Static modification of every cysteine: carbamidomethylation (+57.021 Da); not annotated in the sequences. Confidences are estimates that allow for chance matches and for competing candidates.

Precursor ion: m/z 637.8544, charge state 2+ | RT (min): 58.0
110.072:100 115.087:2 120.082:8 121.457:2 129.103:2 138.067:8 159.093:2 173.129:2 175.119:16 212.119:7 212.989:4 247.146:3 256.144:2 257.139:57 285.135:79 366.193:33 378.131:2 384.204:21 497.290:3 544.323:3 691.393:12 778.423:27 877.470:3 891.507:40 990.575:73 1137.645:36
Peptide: HFVISFGGGVVR (99%)
Formula: C60H91N17O14
Error: +0.9 ppm
Intensity explained: 87%
Precursor neutral mass: 1273.694 Da
Residues the ladder does not order: G7-V11
Fragment ions: H immonium (110.07), F immonium (120.08), y1+ (175.12), internal-FV (247.15), a2+ (257.14), b2+ (285.14), b3+ (384.20), b4+ (497.29), y6+ (544.32), y7+ (691.39), y8+ (778.42), y9+ (891.51), y10+ (990.58), y11+ (1137.65)

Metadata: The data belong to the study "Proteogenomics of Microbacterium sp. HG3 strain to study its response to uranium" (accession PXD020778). The biological material was derived from Microbacterium sp. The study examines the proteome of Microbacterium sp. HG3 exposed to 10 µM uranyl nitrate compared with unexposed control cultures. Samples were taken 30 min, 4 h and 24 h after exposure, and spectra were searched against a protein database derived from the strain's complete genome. Sample conditions: strain: HG3. The protease here was trypsin. The data come from Q Exactive HF.